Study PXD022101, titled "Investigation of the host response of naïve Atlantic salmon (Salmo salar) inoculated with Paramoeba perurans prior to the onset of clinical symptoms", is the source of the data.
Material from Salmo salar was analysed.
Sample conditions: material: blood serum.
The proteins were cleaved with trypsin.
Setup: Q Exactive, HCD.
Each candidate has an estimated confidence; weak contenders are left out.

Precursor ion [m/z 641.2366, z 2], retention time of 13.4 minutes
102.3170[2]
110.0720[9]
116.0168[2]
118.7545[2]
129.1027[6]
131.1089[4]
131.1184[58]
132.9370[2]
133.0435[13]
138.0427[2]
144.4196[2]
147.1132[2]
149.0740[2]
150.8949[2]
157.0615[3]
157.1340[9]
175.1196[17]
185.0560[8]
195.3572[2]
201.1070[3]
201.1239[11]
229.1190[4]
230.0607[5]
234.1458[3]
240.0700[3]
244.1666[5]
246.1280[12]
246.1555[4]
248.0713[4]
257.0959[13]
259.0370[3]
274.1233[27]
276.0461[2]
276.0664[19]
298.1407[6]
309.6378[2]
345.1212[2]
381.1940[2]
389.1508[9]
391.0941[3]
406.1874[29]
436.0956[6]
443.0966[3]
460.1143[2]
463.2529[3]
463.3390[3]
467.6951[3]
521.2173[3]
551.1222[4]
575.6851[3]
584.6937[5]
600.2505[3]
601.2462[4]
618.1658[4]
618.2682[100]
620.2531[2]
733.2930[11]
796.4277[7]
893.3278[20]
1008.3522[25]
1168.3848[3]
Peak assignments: 175.1196 y1 +R, 246.1555 y2 +A, 406.1874 y3 +C(+57.02), 521.2173 y4 +D, 618.2682 y5 +P, 309.6378 y5 2+, 733.2930 y6 +D, 893.3278 y7 +C(+57.02), 1008.3522 y8 +D, 1168.3848 y9 +C(+57.02), 584.6937 y9 2+, 274.1233 b2 +LC(+57.02), 389.1508 b3 +D, 600.2505 y5-H2O, 601.2462 y5-NH3, 575.6851 y9-H2O 2+, 246.1280 a2, 248.0713 C(+57.02)D-CO internal, 276.0664 C(+57.02)D internal, 391.0941 DC(+57.02)D internal, 436.0956 C(+57.02)DC(+57.02) internal, 551.1222 C(+57.02)DC(+57.02)D internal, 133.0435 C(cam) immonium
Proposed peptide: LC(+57.02)DC(+57.02)DPDC(+57.02)AR [0.99]
PTMs: carbamidomethylation on C2, carbamidomethylation on C4 and carbamidomethylation on C8 | Molecular formula: C47H76N16O20S3 | Theoretical neutral mass: 1280.4584 Da | Precursor mass error: +0.2 ppm | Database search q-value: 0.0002 | From protein: Proteoglycan 4 isoform X1 (LOC106584136, A0A1S3PA95) | Precursor neutral mass: 1280.459 Da | Order not fixed by the main ion series: none